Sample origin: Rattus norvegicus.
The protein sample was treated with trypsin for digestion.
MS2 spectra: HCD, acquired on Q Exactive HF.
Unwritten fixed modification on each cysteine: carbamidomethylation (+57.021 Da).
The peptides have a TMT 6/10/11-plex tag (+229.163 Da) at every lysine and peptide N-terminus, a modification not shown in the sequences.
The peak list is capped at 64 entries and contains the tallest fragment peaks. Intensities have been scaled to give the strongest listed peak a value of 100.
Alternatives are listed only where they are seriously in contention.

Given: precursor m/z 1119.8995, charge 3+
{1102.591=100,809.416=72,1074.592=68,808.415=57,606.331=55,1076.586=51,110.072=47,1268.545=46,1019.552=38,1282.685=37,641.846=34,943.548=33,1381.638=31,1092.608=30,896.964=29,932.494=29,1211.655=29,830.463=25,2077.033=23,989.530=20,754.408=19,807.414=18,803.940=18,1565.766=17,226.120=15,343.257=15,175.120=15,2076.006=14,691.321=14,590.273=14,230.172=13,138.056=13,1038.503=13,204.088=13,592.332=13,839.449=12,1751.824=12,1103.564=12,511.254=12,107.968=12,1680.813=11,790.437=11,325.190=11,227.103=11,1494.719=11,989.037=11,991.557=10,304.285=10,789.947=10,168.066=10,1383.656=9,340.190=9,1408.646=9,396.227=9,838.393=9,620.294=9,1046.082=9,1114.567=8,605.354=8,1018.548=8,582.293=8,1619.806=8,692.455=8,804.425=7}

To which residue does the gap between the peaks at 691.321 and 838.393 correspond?
Taking the difference yields 147.072, in agreement with phenylalanine (F), residue mass 147.068.

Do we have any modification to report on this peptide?
No, there is none to report.

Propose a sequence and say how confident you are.
LLEMNLMHAPQVADAILGNQMFTHYDR
Assignment confidence: secure

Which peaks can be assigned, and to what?
175.120 y1 +R, 590.273 y4 +HYD, 691.321 y5 +T, 838.393 y6 +F, 1268.545 y10, 1381.638 y11 +L, 1494.719 y12 +I, 1565.766 y13 +A, 1680.813 y14 +D, 1751.824 y15 +A, 2076.006 y18 +PQV, 1038.503 y18++, 343.257 b1 +L, 830.463 b5, 943.548 b6 +L, 1074.592 b7 +M, 1211.655 b8 +H, 606.331 b8++, 1282.685 b9 +A, 641.846 b9++, 754.408 b11++ +PQ, 803.940 b12++ +V, 839.449 b13++ +A, 896.964 b14++ +D, 932.494 b15++ +A, 989.037 b16++ +I, 226.120 int(PQ), 325.190 int(PQV), 396.227 int(APQV), 511.254 int(PQVAD), 582.293 int(PQVADA), 110.072 immonium H, 230.172 tag ion